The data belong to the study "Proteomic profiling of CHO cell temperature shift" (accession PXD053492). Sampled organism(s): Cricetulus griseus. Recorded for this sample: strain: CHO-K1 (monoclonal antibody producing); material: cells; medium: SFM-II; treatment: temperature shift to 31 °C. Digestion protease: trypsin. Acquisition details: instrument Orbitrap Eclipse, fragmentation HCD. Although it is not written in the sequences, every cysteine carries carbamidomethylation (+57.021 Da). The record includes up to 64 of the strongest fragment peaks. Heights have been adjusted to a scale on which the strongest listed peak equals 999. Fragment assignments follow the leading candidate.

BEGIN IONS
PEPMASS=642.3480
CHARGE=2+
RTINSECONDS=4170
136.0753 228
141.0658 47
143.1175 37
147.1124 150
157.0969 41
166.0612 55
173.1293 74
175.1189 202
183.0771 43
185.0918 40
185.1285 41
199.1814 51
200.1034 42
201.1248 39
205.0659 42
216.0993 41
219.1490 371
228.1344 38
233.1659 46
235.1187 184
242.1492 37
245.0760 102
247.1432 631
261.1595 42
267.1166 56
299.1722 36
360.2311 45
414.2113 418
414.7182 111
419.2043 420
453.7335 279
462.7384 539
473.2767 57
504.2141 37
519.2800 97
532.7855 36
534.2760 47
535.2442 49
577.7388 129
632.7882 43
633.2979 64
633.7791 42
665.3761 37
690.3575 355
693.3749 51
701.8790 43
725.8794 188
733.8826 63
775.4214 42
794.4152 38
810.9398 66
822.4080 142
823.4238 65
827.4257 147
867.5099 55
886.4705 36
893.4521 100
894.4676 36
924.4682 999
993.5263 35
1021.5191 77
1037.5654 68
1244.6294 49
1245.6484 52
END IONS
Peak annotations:
ion	m/z
y8	924.47
b2	247.14
y8^2	462.74
y7^2	414.21
a2	219.15
y6	690.36
y8-18^2	453.73
y1	175.12
int(PH)	235.12
y7	827.43
y9^2	519.28
y9	1037.57
y4	534.28
int(FI-28)	233.17
b3	360.23
int(FI)	261.16
int(GV)	157.10
Call: VFIPHGVIMDR
Reliability: secure
Chemical formula: C59H94N16O14S | Precursor error: -3.2 ppm | Matched intensity: 57% | Protein match: Hypoxanthine-guanine phosphoribosyltransferase (HPRT1, P00494) | Position in protein: 35-45